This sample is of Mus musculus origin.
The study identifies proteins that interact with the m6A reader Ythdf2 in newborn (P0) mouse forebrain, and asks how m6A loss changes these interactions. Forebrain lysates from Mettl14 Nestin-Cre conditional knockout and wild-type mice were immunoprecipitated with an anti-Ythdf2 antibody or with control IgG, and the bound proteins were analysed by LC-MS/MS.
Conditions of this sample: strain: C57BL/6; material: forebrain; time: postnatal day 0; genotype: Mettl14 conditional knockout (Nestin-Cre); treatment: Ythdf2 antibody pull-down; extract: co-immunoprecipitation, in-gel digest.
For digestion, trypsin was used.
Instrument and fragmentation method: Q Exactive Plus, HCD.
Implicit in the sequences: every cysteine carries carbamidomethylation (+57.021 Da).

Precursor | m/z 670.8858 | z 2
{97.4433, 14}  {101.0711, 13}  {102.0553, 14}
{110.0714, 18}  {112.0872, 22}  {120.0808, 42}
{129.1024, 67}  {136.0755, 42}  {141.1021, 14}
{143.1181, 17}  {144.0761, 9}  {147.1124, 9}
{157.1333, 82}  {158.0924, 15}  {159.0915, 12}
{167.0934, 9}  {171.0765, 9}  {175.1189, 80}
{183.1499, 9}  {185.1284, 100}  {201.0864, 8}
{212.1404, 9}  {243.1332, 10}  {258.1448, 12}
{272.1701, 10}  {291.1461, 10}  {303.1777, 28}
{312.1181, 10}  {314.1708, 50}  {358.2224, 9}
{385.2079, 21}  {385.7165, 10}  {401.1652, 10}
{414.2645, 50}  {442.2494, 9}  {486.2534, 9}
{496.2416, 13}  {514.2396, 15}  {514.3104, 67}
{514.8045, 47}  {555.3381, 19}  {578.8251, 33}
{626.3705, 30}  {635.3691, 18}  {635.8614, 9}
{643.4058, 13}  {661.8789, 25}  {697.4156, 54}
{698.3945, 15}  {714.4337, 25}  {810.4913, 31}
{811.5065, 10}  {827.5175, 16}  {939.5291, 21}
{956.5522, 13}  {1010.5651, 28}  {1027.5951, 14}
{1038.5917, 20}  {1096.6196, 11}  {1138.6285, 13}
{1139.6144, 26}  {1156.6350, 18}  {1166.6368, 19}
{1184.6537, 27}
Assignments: 185.13 (b2), 157.13 (a2), 175.12 (y1), 514.31 (y9 2+), 697.42 (y6-NH3), 414.26 (y7 2+), 314.17 (b3), 578.83 (y10 2+), 810.49 (y7-NH3), 626.37 (y5-NH3), 1010.57 (y9-NH3), 303.18 (y2), 1139.61 (y10-NH3), 661.88 (prec-H2O 2+), 714.43 (y6), 112.09 (R-NH3 immonium), 939.53 (y8-NH3), 385.21 (b4), 1038.59 (b10), 555.34 (y4-NH3), 1166.64 (b11), 1156.64 (y10), 635.37 (y11 2+), 827.52 (y7), 158.09 (y1-NH3), 102.06 (E immonium), 1027.60 (y9), 1138.63 (y10-H2O), 496.24 (b5-H2O), 643.41 (y5), 956.55 (y8), 101.07 (Q immonium), 243.13 (int(LE)), 442.25 (y3-NH3), 201.09 (int(EA))
Interpretation: ALEAELAALRQR
Probability: 0.99
Also possible: none
Theoretical neutral mass: 1339.7572 Da | Mass error: -0.1 ppm | Bonds covered: 9 of 11 | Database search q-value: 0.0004 | Stretches of unproven order: A8-R10